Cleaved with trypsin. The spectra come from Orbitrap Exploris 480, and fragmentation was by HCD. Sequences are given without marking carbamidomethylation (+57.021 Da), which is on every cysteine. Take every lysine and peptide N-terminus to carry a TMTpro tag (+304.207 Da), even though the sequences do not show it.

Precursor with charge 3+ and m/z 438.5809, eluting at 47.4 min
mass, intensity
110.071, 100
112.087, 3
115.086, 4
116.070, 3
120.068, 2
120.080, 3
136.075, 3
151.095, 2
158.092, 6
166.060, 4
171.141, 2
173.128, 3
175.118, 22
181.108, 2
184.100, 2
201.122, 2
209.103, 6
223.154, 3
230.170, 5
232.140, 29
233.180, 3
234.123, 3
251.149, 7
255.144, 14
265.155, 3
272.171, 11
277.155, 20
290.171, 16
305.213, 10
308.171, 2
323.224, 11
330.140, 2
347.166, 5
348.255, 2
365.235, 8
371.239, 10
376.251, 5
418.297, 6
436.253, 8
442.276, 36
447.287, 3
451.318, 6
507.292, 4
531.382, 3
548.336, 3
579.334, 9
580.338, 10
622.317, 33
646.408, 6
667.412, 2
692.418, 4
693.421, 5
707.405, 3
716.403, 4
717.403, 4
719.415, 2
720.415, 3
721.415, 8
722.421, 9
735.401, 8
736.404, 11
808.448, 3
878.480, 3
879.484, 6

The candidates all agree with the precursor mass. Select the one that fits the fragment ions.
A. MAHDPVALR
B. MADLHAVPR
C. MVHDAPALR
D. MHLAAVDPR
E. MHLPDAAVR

Best fit: B

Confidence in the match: firm
Matched peaks:
110.071 imm(H)
112.087 imm(R-NH3)
158.092 y1-NH3
175.118 y1
181.108 HA-CO internal
209.103 HA internal
223.154 LH-CO internal
251.149 LH internal
255.144 y2-NH3
272.171 y2
290.171 y5^2
305.213 intact tag
308.171 HAV internal
371.239 y3
436.253 b1
442.276 y4
507.292 b2
579.334 y5
622.317 b3
692.418 y6
707.405 a4
735.401 b4
878.480 y8